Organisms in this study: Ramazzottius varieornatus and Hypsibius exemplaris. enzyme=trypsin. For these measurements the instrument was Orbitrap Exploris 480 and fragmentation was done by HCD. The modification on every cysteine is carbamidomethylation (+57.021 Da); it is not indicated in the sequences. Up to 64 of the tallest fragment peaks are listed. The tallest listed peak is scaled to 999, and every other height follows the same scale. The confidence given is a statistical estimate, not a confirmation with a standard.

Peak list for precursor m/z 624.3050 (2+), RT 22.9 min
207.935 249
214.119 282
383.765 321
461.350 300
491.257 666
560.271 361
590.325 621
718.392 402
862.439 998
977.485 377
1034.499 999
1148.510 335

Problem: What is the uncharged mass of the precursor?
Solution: Computed: 1246.595 Da. Method: (m/z − 1.00728) × 2.

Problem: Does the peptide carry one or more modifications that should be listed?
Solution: No, nothing to report.

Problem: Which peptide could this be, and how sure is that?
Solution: VNGDGSQVTNTR
Confidence: 0.99

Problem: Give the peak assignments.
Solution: {"491.257": "y4", "590.325": "y5", "718.392": "y6", "862.439": "y8", "1034.499": "y10", "214.119": "b2"}